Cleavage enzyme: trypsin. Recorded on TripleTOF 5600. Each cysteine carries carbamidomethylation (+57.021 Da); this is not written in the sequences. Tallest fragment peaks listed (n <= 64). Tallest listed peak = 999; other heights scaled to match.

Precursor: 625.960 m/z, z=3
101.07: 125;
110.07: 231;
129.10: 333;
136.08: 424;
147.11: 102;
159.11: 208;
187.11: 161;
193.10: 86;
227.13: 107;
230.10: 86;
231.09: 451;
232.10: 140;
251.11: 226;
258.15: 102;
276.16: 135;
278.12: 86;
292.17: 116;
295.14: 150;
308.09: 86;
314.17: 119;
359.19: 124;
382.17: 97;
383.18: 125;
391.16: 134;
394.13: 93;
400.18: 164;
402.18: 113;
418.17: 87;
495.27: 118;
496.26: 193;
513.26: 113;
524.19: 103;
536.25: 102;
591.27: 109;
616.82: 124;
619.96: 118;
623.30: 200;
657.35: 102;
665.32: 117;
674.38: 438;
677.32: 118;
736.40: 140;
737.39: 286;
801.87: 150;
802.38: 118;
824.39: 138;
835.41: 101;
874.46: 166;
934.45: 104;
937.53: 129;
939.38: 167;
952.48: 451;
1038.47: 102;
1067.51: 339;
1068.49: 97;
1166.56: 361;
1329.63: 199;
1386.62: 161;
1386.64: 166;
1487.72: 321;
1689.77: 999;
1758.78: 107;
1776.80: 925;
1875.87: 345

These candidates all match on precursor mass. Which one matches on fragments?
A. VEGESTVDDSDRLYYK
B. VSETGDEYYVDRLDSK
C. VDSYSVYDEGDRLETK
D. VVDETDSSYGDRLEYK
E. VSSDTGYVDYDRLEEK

The answer is E. The matched b and y ions number 3 for A, 4 for B, 2 for C, 3 for D and 14 for E.

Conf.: confident, 99%
Annotated peaks: 147.11 -> y1+ +K, 276.16 -> y2+ +E, 674.38 -> y5+ +RLE, 952.48 -> y7+ +YD, 1067.51 -> y8+ +D, 1166.56 -> y9+ +V, 1329.63 -> y10+ +Y, 665.32 -> y10++, 1386.64 -> y11+ +G, 1487.72 -> y12+ +T, 801.87 -> y13++ +D, 1689.77 -> y14+ +S, 1776.80 -> y15+ +S, 187.11 -> b2+ +VS, 258.15 -> y2-H2O+, 657.35 -> y5-NH3+, 934.45 -> y7-H2O+, 1758.78 -> y15-H2O+, 159.11 -> a2+, 619.96 -> precursor-H2O+++, 1875.87 -> precursor+, 136.08 -> immonium Y